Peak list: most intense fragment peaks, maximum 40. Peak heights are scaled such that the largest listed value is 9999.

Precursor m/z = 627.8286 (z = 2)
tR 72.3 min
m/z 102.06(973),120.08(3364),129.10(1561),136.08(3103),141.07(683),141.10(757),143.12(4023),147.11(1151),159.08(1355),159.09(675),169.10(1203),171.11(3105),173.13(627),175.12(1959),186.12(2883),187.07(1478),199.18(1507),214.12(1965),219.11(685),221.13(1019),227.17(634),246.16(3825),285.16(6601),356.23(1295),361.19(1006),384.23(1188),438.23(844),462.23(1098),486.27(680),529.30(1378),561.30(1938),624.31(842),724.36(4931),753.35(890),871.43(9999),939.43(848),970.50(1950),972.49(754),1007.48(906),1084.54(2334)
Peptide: AVNVFYVTDAR
Confidence: 99%
Mods: none | Precursor error: +1.8 ppm | Matched intensity: 76% | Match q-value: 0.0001 | Species: Marchantia polymorpha | Stretches of unproven order: A1-V2
Annotated peaks:
m/z 871.43: y7
m/z 285.16: b3
m/z 724.36: y6
m/z 143.12: a2
m/z 246.16: y2
m/z 120.08: imm(F)
m/z 171.11: b2
m/z 136.08: imm(Y)
m/z 186.12: internal VN-CO
m/z 1084.54: y9
m/z 214.12: internal VN
m/z 175.12: y1
m/z 970.50: y8
m/z 561.30: y5
m/z 187.07: internal DA
m/z 159.08: internal DA-CO
m/z 356.23: a4
m/z 384.23: b4
m/z 462.23: y4
m/z 361.19: y3

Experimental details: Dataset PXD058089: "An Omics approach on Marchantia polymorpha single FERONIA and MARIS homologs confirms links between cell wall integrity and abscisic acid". Species sampled: Marchantia polymorpha. Enzyme used for proteolysis: trypsin. The peptide ions were fragmented by HCD; the mass spectrometer was Q Exactive Plus.